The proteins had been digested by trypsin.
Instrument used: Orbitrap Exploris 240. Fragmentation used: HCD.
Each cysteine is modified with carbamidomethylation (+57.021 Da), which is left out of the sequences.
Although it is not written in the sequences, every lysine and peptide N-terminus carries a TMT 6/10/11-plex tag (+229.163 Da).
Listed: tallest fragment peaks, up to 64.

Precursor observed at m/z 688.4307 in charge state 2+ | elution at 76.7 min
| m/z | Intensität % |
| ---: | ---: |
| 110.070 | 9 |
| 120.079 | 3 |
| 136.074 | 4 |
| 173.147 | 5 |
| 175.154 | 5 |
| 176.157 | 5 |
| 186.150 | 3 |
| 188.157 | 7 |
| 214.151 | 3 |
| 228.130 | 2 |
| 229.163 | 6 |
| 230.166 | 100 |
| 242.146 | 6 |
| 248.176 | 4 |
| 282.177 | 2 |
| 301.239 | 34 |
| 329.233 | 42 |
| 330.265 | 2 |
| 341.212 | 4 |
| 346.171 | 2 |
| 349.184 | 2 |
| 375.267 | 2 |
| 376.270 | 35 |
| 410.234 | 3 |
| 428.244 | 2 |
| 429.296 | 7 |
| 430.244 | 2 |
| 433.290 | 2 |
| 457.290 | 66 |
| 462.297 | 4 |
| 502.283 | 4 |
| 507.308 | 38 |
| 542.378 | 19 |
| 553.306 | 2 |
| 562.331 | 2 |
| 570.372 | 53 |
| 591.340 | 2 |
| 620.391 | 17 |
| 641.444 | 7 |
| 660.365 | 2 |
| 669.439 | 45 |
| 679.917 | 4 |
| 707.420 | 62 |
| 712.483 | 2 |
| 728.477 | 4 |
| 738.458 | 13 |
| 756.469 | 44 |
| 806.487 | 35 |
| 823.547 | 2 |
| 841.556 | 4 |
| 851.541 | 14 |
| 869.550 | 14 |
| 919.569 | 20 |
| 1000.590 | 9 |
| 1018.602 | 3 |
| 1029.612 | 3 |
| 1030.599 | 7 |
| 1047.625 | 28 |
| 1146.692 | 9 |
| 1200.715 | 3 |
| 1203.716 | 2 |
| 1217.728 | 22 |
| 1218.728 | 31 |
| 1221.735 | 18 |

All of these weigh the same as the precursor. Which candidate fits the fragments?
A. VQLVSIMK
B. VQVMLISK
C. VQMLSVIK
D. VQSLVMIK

A, sequence VQLVSIMK. Matched fragment ions of the b and y series: 14 for A, 6 for B, 6 for C and 8 for D.

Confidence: very strong
Peak assignments: y_1 376.27, y_2 507.31, y_3 620.39, y_4 707.42, y_5 806.49, y_6 919.57, y_7 1047.63, b_1 329.23, b_2 457.29, b_3 570.37, b_4 669.44, b_5 756.47, b_6 869.55, b_7 1000.59, y_7-H2O 1029.61, y_7-NH3 1030.60, b_5-H2O 738.46, b_6-H2O 851.54, a_1 301.24, a_2 429.30, a_3 542.38, a_4 641.44, a_5 728.48, a_6 841.56, parent-NH3^2+ 679.92, int QL-CO 214.15, int QL 242.15, int QLV 341.21, int QLVS 428.24, intact tag 230.17